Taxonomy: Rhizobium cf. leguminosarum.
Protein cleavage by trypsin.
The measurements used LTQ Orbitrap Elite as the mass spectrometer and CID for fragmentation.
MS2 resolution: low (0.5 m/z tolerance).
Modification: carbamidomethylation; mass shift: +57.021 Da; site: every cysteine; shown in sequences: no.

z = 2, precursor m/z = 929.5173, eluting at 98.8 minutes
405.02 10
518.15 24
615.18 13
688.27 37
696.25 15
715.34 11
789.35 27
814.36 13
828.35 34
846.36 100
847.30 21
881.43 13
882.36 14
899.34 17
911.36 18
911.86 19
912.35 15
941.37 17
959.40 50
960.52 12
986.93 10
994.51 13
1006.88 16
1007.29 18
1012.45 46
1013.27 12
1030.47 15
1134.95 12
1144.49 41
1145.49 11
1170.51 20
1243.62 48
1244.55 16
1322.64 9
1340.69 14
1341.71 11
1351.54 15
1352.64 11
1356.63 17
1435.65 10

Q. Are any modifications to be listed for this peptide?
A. None.

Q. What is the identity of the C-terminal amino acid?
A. It is arginine (R).

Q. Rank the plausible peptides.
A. AESLTIVNALGTGILETR - 99%

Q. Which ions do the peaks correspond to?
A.
- y3+, 405.02
- y4+, 518.15
- b6+, 615.18
- y6+, 688.27
- b7-H2O+, 696.25
- y7+, 789.35
- b8+, 828.35
- y8+, 846.36
- y8+ isotope, 847.30
- b9-H2O+, 881.43
- b9-NH3+, 882.36
- b9+, 899.34
- y9-H2O+, 941.37
- y9+, 959.40
- y9+ isotope, 960.52
- b10-H2O+, 994.51
- b10+, 1012.45
- b10+ isotope, 1013.27
- y10+, 1030.47
- y11+, 1144.49
- y11+ isotope, 1145.49
- b12+, 1170.51
- y12+, 1243.62
- y12+ isotope, 1244.55
- b14-H2O+, 1322.64
- b14+, 1340.69
- b14+ isotope, 1341.71
- y13+, 1356.63
- b15-H2O+, 1435.65